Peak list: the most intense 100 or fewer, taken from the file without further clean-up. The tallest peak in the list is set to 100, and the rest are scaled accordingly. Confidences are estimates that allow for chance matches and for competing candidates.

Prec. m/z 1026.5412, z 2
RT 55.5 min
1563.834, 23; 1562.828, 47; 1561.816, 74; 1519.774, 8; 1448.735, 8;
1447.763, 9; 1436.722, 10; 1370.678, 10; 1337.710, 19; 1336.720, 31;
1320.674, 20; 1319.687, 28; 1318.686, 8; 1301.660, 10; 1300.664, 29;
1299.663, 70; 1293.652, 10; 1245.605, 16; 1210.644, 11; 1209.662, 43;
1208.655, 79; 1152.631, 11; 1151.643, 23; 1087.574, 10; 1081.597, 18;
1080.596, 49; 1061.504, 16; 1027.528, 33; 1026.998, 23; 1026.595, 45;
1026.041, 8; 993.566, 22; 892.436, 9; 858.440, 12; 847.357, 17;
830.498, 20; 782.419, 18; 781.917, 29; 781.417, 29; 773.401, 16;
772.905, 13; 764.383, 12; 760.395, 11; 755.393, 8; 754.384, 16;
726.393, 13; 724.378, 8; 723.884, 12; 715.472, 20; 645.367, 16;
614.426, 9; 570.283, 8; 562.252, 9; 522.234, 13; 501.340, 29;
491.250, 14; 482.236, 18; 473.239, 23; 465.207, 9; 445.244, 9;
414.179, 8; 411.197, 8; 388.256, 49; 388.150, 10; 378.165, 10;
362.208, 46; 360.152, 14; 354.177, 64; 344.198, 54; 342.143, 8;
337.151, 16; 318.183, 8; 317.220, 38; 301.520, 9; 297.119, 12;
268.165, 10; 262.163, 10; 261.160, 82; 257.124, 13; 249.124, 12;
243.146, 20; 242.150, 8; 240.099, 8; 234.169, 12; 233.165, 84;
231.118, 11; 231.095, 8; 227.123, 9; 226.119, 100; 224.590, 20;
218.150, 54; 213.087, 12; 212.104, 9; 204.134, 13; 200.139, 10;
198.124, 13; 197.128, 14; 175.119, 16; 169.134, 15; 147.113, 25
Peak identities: y1 147.113 | y2 218.150 | y3 317.220 | y4 388.256 | y5 501.340 | y6 614.426 | y7 715.472 | y8 830.498 | y9 993.566 | y10 1080.596 | y11 1151.643 | y12 1208.655 | y13 1336.720 | y15 1561.816 | y15 2+ 781.417 | b2 261.160 | b3 362.208 | b4 491.250 | y2-H2O 200.139 | y13-NH3 1319.687 | y14-H2O 2+ 723.884 | y15-NH3 2+ 772.905 | b3-H2O 344.198 | b4-H2O 473.239 | a2 233.165 | PQ-CO internal 198.124 | PQ internal 226.119 | AVA internal 242.150 | FT internal 249.124 | QQ internal 257.124 | PQQ internal 354.177 | FTE internal 378.165 | PQQG internal 411.197 | PQQGA internal 482.236 | PQ internal isotope 227.123 | a2 isotope 234.169 | b2 isotope 262.163 | y15-NH3 2+ isotope 773.401 | y15 2+ isotope 781.917 | y15 2+ 2nd isotope 782.419 | y10 isotope 1081.597 | y12 isotope 1209.662 | y15 isotope 1562.828 | y15 2nd isotope 1563.834
ID: IFTEPQQGASYDTLLAVAK 0.99
Elemental formula: C93H146N22O30
Calculated monoisotopic mass: 2051.0575 Da
Error: +5.0 ppm
Bond coverage: 16 of 18
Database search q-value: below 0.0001
Order not fixed by the main ion series: I1-F2, P5-Q6

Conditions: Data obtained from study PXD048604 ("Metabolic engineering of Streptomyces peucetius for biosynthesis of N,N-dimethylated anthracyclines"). Biological source: Streptomyces peucetius subsp. caesius. Enzyme: trypsin. The measurements used Q Exactive HF as the mass spectrometer and HCD for fragmentation.